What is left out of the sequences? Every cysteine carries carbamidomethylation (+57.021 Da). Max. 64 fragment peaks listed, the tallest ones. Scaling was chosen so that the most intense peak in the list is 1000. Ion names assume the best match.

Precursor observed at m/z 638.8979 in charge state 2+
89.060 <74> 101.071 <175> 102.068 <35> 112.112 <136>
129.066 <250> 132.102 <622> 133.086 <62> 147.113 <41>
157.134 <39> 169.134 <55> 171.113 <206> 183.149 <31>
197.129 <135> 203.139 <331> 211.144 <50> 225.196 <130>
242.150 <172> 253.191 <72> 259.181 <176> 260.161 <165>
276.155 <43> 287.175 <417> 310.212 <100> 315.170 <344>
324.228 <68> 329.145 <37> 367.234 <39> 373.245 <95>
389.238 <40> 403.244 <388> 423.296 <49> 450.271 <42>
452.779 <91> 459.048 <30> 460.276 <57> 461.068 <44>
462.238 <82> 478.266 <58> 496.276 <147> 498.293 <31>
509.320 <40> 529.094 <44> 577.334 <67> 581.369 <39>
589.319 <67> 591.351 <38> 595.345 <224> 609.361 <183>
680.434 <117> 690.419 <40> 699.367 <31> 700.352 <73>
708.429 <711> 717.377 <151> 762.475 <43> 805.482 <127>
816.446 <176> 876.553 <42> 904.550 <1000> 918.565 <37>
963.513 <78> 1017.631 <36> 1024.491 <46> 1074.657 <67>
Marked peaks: 132.10: y1 +L | 203.14: y2 +A | 260.16: y3 +G | 373.25: y4 +I | 197.13: b2 +VP | 310.21: b3 +I | 423.30: b4 +L | 595.35: b6 +GD | 708.43: b7 +L | 805.48: b8 +P | 904.55: b9 +V | 1017.63: b10 +I | 1074.66: b11 +G | 242.15: y3-H2O | 577.33: b6-H2O | 690.42: b7-H2O | 169.13: a2 | 680.43: a7 | 876.55: a9 | 101.07: internal-GA-CO | 129.07: internal-GA | 171.11: internal-LG | 183.15: internal-PI-CO | 211.14: internal-PI | 324.23: internal-PIL | 367.23: internal-PVIG | 496.28: internal-PILGD | 609.36: internal-PILGDL
Candidates:
#1 VPILGDLPVIGAL | almost certain, 99%
PTMs: none
Chemical formula: C61H105N13O16
Theoretical neutral mass: 1275.7802 Da
Share of listed intensity explained: 61%
Cleavages seen: 10 of 12
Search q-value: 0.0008
Source protein: General secretion pathway protein D (gspD, P74189)
Protein positions: 718-730
Measured neutral mass: 1275.781 Da
Termini: one end was not made by the enzyme

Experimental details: Origin (species): Synechocystis sp. PCC 6803 substr. GT-I. Recorded for this sample: strain: PCC 6803 substrain GT-I; material: cells; medium: BG-11; setting: turbidostat photobioreactor, artificial day-night light regime, 7% CO2. The digesting enzyme was trypsin. Spectra were acquired by HCD fragmentation; the instrument was Q Exactive HF.